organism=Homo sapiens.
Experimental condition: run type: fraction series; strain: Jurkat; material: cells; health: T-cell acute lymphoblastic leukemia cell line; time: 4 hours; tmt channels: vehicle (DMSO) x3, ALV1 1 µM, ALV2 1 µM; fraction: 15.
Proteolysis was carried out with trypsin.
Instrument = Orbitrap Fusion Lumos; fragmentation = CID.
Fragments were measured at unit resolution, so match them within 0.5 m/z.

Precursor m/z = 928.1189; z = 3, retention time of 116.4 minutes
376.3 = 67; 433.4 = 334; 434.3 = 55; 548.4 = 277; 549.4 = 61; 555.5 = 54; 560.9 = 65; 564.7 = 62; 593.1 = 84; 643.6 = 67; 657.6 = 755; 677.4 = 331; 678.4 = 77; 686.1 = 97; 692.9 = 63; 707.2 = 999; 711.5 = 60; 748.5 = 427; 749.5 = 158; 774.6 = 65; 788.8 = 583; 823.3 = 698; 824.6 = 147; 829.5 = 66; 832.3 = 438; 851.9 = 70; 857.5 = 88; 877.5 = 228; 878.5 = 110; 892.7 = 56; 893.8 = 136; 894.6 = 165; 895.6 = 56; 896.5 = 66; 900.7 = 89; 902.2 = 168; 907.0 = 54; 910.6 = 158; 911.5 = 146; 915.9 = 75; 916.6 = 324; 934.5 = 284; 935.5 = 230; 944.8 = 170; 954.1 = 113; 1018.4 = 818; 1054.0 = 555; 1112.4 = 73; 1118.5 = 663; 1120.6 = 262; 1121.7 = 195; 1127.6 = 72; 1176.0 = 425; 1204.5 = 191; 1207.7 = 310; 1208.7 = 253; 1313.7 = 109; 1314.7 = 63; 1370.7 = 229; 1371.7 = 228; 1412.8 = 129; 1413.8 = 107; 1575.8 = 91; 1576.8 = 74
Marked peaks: 376.3 -> y_1; 433.4 -> y_2; 548.4 -> y_3; 677.4 -> y_4; 748.5 -> y_5; 877.5 -> y_6; 934.5 -> y_7; 1120.6 -> y_8; 560.9 -> y_8++; 1207.7 -> y_9; 1370.7 -> y_10; 686.1 -> y_10++; 711.5 -> b_4; 1127.6 -> b_8; 593.1 -> b_9++; 1313.7 -> b_10; 657.6 -> b_10++; 1412.8 -> b_11; 707.2 -> b_11++; 1575.8 -> b_12; 788.8 -> b_12++; 832.3 -> b_13++; 1018.4 -> b_16++; 1118.5 -> b_18++; 1176.0 -> b_19++; 1204.5 -> b_20++; 894.6 -> b_6-NH3; 915.9 -> b_14-H2O++; 944.8 -> b_15-H2O++; 434.3 -> y_2 M+1; 549.4 -> y_3 M+1; 678.4 -> y_4 M+1; 749.5 -> y_5 M+1; 878.5 -> y_6 M+1; 895.6 -> b_6-NH3 M+1; 1121.7 -> y_8 M+1; 1314.7 -> b_10 M+1; 1371.7 -> y_10 M+1; 1413.8 -> b_11 M+1; 1576.8 -> b_12 M+1
Interpretation: (tmt)-HC(cam)LALSSEGEVYSWGEAEDGK(tmt), firm
Modifications: a TMT 6/10/11-plex tag on the N-terminus, carbamidomethylation on C2 and a TMT 6/10/11-plex tag on K21
Elemental formula: C115[13C]8H186N28[15N]2O41S
Calculated monoisotopic mass: 2781.3322 Da
Mass error: +1.0 ppm
Explained intensity: 72%
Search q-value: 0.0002
From protein: E3 ubiquitin-protein ligase HERC2 (HERC2, O95714)
Organism: Homo sapiens
Observed mass: 2781.335 Da